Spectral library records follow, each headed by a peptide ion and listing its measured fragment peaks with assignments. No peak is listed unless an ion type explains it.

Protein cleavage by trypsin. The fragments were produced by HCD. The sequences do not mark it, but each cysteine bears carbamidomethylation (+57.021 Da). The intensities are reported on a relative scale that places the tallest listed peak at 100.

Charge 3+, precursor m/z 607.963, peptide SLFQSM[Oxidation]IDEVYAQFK
147.112, 11.90 = y(1)
173.129, 99.02 = a(2)
183.113, 3.37 = b(2)-H2O
200.103, 15.44 = internal AQ
201.123, 39.62 = b(2)
207.113, 13.33 = internal YA-CO
217.081, 3.35 = internal DE-CO
229.118, 13.98 = internal ID
235.074, 17.90 = internal SM[Oxidation]
235.107, 17.29 = internal YA
245.076, 21.11 = internal DE
276.134, 29.32 = internal FQ
294.181, 37.11 = y(2)
344.145, 4.90 = internal DEV
345.157, 4.49 = internal FQS-H2O
348.194, 4.94 = b(3)
363.167, 22.94 = internal FQS
376.154, 4.81 = internal M[Oxidation]ID
404.229, 13.67 = y(3)-H2O
405.213, 23.10 = y(3)-NH3
422.238, 16.37 = y(3)
458.240, 5.26 = b(4)-H2O
463.187, 10.75 = internal SM[Oxidation]ID
476.251, 8.71 = b(4)
493.278, 51.46 = y(4)
510.204, 3.72 = internal FQSM[Oxidation]
545.274, 5.10 = b(5)-H2O
656.340, 100.00 = y(5)
692.310, 10.96 = b(6)-H2O
693.299, 4.70 = b(6)-NH3
755.408, 33.06 = y(6)
823.401, 3.77 = b(7)
884.453, 25.02 = y(7)
938.440, 6.45 = b(8)
999.476, 27.51 = y(8)
1067.468, 3.87 = b(9)
1112.565, 4.40 = y(9)
1346.623, 4.41 = y(11)
Confidence: confident

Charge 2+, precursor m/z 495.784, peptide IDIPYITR
175.119, 11.99 = y(1)
201.124, 12.87 = a(2)
229.118, 29.49 = b(2)
233.128, 5.70 = internal PY-CO
261.123, 12.67 = internal PY
325.188, 14.77 = y(5)(2+)
374.207, 3.88 = internal IPY
389.252, 4.43 = y(3)
552.313, 14.43 = y(4)
632.340, 3.80 = y(5)-NH3
649.365, 100.00 = y(5)
762.453, 12.73 = y(6)
877.476, 35.18 = y(7)
Confidence: confident

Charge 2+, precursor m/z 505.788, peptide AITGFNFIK
147.113, 10.98 = y(1)
157.134, 100.00 = a(2)
159.076, 4.09 = internal TG
177.103, 1.12 = internal GF-CO
185.129, 25.56 = b(2)
205.098, 1.54 = internal GF
215.138, 1.53 = internal IT
234.123, 3.75 = internal FN-CO
242.186, 1.32 = y(2)-H2O
260.197, 8.08 = y(2)
262.118, 11.83 = internal FN
286.176, 1.23 = b(3)
306.145, 3.74 = internal TGF
319.142, 7.37 = internal GFN
375.205, 2.20 = internal NFI
407.264, 7.89 = y(3)
409.189, 3.44 = internal FNF
420.186, 8.73 = internal TGFN
461.264, 1.91 = y(8)-H2O(2+)
466.212, 5.15 = internal GFNF
521.310, 9.13 = y(4)
586.299, 1.60 = b(6)-H2O
668.375, 9.55 = y(5)
725.397, 21.31 = y(6)
808.439, 2.20 = y(7)-H2O
826.445, 65.82 = y(7)
Confidence: confident

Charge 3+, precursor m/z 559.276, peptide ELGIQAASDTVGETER
143.118, 6.99 = internal LG-CO
171.113, 1.42 = internal LG
173.129, 12.70 = internal TV-CO
175.119, 11.94 = y(1)
200.103, 3.56 = internal QA
201.123, 7.40 = internal TV
203.066, 1.31 = internal SD
215.139, 11.49 = a(2)
225.123, 7.24 = b(2)-H2O
231.098, 2.29 = internal ET
242.150, 3.79 = internal IQ
243.134, 2.82 = b(2)
271.141, 3.04 = internal QAA
286.104, 4.14 = internal SDT-H2O
287.135, 1.44 = y(2)-NH3
299.172, 4.93 = internal GIQ
300.155, 3.94 = b(3)
304.114, 2.71 = internal SDT
304.161, 2.43 = y(2)
370.211, 2.82 = internal GIQA
388.184, 3.08 = y(3)-NH3
395.228, 6.03 = b(4)-H2O
405.209, 14.59 = y(3)
412.256, 2.25 = internal LGIQ
523.287, 6.33 = b(5)-H2O
534.253, 8.03 = y(4)
541.296, 2.38 = b(5)
573.264, 3.40 = y(5)-H2O
574.248, 4.79 = y(5)-NH3
591.273, 100.00 = y(5)
594.327, 7.93 = b(6)-H2O
612.337, 5.03 = b(6)
623.290, 1.31 = y(12)-H2O(2+)
665.361, 2.72 = b(7)-H2O
683.375, 4.18 = b(7)
690.341, 21.26 = y(6)
791.388, 9.76 = y(7)
885.429, 1.37 = b(9)
888.408, 1.39 = y(8)-H2O
906.416, 3.39 = y(8)
968.468, 1.35 = b(10)-H2O
975.437, 3.21 = y(9)-H2O
993.447, 8.59 = y(9)
1046.484, 2.65 = y(10)-H2O
1064.486, 2.24 = y(10)
Confidence: confident